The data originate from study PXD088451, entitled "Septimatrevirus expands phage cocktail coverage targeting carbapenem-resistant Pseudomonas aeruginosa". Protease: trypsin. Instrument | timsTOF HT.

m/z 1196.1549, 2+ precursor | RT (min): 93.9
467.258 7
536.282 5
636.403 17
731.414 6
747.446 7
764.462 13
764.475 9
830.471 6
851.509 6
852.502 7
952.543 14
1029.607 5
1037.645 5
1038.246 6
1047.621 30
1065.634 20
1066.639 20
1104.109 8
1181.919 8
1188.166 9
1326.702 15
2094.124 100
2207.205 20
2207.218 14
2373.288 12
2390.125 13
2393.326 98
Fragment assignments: y6 = 731.414, y7 = 830.471, y12 = 1326.702, y19 = 2094.124, y20 = 2207.205, y20 2+ = 1104.109, b6 = 636.403, b7 = 764.462, b8 = 851.509, b9 = 952.543, b10 = 1065.634, b7-NH3 = 747.446, b10-H2O = 1047.621, internal-PQLQ = 467.258, b10 M+1 = 1066.639
Interpretation: ALLPQLQSTLPGNLDVQVLTDR (0.90)
Molecular formula: C105H179N29O34
Monoisotopic mass: 2390.3169 Da
Precursor mass error: -9.1 ppm
Explained intensity: 60%
Bond coverage: 9 of 21
Neutral mass: 2390.295 Da